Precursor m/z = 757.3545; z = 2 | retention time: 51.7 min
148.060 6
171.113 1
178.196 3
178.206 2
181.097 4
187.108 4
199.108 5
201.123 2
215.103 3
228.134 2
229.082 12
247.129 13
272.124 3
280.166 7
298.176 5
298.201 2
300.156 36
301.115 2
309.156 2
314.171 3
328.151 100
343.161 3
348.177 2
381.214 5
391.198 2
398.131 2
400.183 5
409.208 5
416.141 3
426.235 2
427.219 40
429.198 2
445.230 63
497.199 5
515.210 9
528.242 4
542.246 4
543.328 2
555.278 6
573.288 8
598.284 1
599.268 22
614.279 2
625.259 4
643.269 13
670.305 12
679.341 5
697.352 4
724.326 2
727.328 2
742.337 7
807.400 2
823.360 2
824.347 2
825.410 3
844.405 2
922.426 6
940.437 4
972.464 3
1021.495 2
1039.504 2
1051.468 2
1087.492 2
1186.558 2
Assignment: [+42.0106]-ADVVDGAGDVQPTVE
How sure: 0.99
Calculated mass: 1512.6944 Da | Bond coverage: 12 of 14 | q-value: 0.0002 | Protein's organism: Physcomitrium patens | Precursor neutral mass: 1512.694 Da | Order not shown by the fragments: A1-D2, D9-V10
Peak annotations:
mz,ion
148.060,y1
171.113,int PT-CO
181.097,int PT-H2O
187.108,int DV-CO
199.108,int PT
201.123,int TV
215.103,int DV
228.134,int VQ
229.082,b2
247.129,y2
272.124,int VDG
280.166,int PTV-H2O
298.176,int PTV
300.156,a3
301.115,int DGAG
314.171,int DVV
328.151,b3
343.161,int DVQ
348.177,y3
400.183,int GDVQ
409.208,b4-H2O
426.235,int VQPT
427.219,b4
429.198,int DVVD
445.230,y4
542.246,b5
555.278,y5-H2O
573.288,y5
599.268,b6
670.305,b7
727.328,b8
824.347,b9-H2O
844.405,y8
972.464,y10
1051.468,b11-H2O
1087.492,y11
1186.558,y12

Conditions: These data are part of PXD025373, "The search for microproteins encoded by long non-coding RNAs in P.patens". The sample material stems from Physcomitrium patens. Sample details: material: gametophore; extract: endogenous peptides. The peptides were analyzed without enzymatic digestion. Fragmentation: HCD; instrument: Q Exactive HF.